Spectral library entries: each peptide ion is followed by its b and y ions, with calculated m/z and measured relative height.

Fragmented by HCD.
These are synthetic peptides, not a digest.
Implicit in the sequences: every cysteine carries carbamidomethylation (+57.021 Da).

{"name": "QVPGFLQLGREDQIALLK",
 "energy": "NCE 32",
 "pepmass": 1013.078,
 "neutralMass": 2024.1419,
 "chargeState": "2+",
 "msms": [[147.11, 0.10, "y1"], [228.13, 0.15, "b2"], [260.20, 0.18, "y2"], [325.19, 0.01, "b3"], [373.28, 0.10, "y3"], [444.32, 0.13, "y4"], [529.28, 0.01, "b5"], [557.40, 0.03, "y5"], [628.37, 0.01, "y11++"], [642.36, 0.02, "b6"], [670.85, 0.01, "b12++"], [685.46, 0.06, "y6"], [734.88, 0.04, "b13++"], [748.94, 0.01, "y13++"], [770.42, 0.10, "b7"], [791.42, 0.05, "b14++"], [800.49, 0.02, "y7"], [822.48, 0.01, "y14++"], [826.94, 0.14, "b15++"], [850.99, 0.01, "y15++"], [883.48, 0.08, "b16++"], [899.51, 1.00, "y16++"], [940.03, 0.03, "b17++"], [940.53, 0.03, "b9"], [949.05, 0.04, "y17++"], [1085.63, 0.01, "y9"], [1096.63, 0.01, "b10"], [1142.65, 0.04, "y10"], [1225.67, 0.01, "b11"], [1255.74, 0.03, "y11"], [1340.70, 0.06, "b12"], [1383.80, 0.03, "y12"], [1468.75, 0.01, "b13"], [1496.88, 0.03, "y13"], [1581.84, 0.03, "b14"], [1643.95, 0.01, "y14"], [1652.88, 0.06, "b15"], [1700.97, 0.02, "y15"], [1765.96, 0.04, "b16"], [1798.02, 0.16, "y16"], [1879.04, 0.02, "b17"], [1897.09, 0.01, "y17"]]}

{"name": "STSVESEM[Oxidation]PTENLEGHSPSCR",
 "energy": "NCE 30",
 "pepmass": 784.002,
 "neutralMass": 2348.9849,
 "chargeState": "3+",
 "msms": [[175.12, 0.06, "y1"], [189.09, 0.23, "b2"], [276.12, 0.05, "b3"], [519.23, 0.49, "y4"], [578.76, 0.06, "y10++"], [606.27, 0.45, "y5"], [643.28, 0.07, "y11++"], [693.81, 0.07, "y12++"], [742.33, 1.00, "y13++"], [743.33, 0.85, "y6"], [800.35, 0.35, "y7"], [815.85, 0.28, "y14++"], [923.89, 0.30, "y16++"], [929.39, 0.27, "y8"], [988.41, 0.25, "y17++"], [1042.47, 0.09, "y9"], [1156.52, 0.17, "y10"], [1483.66, 0.18, "y13"]]}

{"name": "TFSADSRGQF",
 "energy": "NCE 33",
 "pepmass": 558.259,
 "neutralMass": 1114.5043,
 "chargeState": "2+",
 "msms": [[166.09, 0.04, "y1"], [249.12, 0.28, "b2"], [294.14, 0.01, "y2"], [336.16, 0.05, "b3"], [351.17, 0.01, "y3"], [355.17, 0.01, "y6++"], [390.69, 0.01, "y7++"], [407.19, 0.01, "b4"], [411.69, 0.01, "b8++"], [434.20, 0.01, "y8++"], [475.72, 0.01, "b9++"], [507.27, 0.02, "y4"], [507.74, 0.01, "y9++"], [594.30, 0.29, "y5"], [709.33, 0.18, "y6"], [765.35, 0.01, "b7"], [780.36, 0.18, "y7"], [822.37, 0.01, "b8"], [867.40, 1.00, "y8"], [950.43, 0.01, "b9"], [1014.46, 0.02, "y9"]]}

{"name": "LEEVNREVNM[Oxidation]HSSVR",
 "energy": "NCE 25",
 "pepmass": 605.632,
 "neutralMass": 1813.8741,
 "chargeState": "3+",
 "msms": [[175.12, 0.05, "y1"], [243.13, 0.28, "b2"], [361.22, 0.08, "y3"], [366.68, 0.04, "y6++"], [372.18, 0.08, "b3"], [423.70, 0.04, "y7++"], [435.72, 0.03, "b7++"], [448.25, 0.09, "y4"], [471.24, 0.02, "b4"], [473.23, 0.03, "y8++"], [542.28, 0.03, "b9++"], [585.31, 0.13, "y5"], [615.79, 0.04, "b10++"], [615.80, 0.04, "y10++"], [672.83, 0.19, "y11++"], [684.32, 0.08, "b11++"], [722.36, 0.19, "y12++"], [786.88, 1.00, "y13++"], [846.39, 0.03, "y7"], [851.40, 0.34, "y14++"], [969.50, 0.04, "b8"]]}

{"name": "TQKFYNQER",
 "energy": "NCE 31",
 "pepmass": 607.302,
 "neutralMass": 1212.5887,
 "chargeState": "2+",
 "msms": [[175.12, 0.12, "y1"], [230.11, 0.45, "b2"], [304.16, 0.02, "y2"], [358.21, 0.05, "b3"], [432.22, 0.05, "y3"], [492.75, 0.45, "y7++"], [505.28, 0.13, "b4"], [546.26, 0.15, "y4"], [556.78, 0.05, "y8++"], [668.34, 0.02, "b5"], [709.33, 0.54, "y5"], [856.39, 1.00, "y6"], [984.49, 0.66, "y7"]]}

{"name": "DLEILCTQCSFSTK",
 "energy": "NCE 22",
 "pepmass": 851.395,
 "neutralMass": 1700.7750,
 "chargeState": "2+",
 "msms": [[147.11, 0.03, "y1"], [229.12, 0.20, "b2"], [248.16, 0.06, "y2"], [335.19, 0.17, "y3"], [358.16, 0.76, "b3"], [471.24, 0.63, "b4"], [482.26, 0.08, "y4"], [559.73, 0.04, "y9++"], [569.29, 0.10, "y5"], [584.33, 0.31, "b5"], [616.28, 0.11, "y10++"], [672.82, 0.17, "y11++"], [729.32, 0.17, "y6"], [737.34, 0.17, "y12++"], [744.36, 0.11, "b6"], [793.88, 0.01, "y13++"], [845.41, 0.05, "b7"], [857.38, 0.16, "y7"], [958.43, 0.37, "y8"], [973.47, 0.03, "b8"], [1118.46, 1.00, "y9"], [1133.50, 0.05, "b9"], [1220.53, 0.02, "b10"], [1231.54, 0.81, "y10"], [1344.63, 0.19, "y11"], [1367.60, 0.03, "b11"], [1454.63, 0.01, "b12"], [1473.67, 0.04, "y12"]]}

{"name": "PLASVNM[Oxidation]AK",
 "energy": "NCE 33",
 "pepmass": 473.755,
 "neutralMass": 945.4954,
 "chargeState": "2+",
 "msms": [[147.11, 0.15, "y1"], [211.14, 0.55, "b2"], [218.15, 0.06, "y2"], [282.18, 0.13, "b3"], [365.19, 0.10, "y3"], [369.21, 0.03, "b4"], [479.23, 0.14, "y4"], [578.30, 0.09, "y5"], [665.33, 0.32, "y6"], [736.37, 1.00, "y7"], [849.45, 0.35, "y8"]]}

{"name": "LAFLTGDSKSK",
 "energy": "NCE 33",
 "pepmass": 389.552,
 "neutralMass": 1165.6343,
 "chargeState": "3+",
 "msms": [[147.11, 0.10, "y1"], [185.13, 0.29, "b2"], [225.14, 0.09, "y4++"], [234.14, 0.14, "y2"], [282.65, 0.02, "y5++"], [311.16, 0.03, "y6++"], [332.20, 0.11, "b3"], [361.69, 0.12, "y7++"], [362.24, 0.09, "y3"], [418.23, 0.06, "y8++"], [449.27, 0.30, "y4"], [491.76, 0.02, "y9++"], [564.30, 0.12, "y5"], [621.32, 0.54, "y6"], [722.37, 1.00, "y7"], [835.45, 0.32, "y8"]]}